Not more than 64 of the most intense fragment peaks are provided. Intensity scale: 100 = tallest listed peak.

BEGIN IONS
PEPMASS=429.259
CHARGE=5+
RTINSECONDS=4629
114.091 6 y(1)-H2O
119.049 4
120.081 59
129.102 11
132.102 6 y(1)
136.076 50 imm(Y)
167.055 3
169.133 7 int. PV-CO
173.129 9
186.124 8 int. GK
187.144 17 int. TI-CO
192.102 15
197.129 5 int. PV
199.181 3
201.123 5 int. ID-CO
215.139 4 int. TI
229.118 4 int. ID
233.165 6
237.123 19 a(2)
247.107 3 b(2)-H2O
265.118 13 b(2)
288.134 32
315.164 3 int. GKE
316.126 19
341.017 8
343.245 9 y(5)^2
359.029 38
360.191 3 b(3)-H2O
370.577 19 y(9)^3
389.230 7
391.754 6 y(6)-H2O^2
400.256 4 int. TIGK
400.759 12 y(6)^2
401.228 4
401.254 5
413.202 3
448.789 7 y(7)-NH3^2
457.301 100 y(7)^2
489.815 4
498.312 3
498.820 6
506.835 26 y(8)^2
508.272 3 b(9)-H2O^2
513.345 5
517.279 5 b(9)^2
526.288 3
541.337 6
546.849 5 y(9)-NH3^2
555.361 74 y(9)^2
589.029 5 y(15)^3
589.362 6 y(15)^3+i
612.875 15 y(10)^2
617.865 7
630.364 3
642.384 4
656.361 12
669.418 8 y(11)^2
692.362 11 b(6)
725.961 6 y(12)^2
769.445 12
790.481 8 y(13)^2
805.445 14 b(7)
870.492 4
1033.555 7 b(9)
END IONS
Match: YTIGKEIIDPVLDRIRKL (99%)
Mods: none
Formula: C98H168N26O27
Cleavages seen: 12 of 17
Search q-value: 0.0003
From protein: Tubulin alpha-4A chain (TUBA4A, P68366)
Order not shown by the fragments: Y1-T2, G4-K5, R14-K17

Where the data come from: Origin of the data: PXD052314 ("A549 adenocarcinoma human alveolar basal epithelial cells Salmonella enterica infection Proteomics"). Species in the dataset: Escherichia coli and Homo sapiens. Sample details: strain: A549; material: cells. The peptides were analyzed without enzymatic digestion. The instrument was Orbitrap Exploris 480, and the fragmentation method was HCD.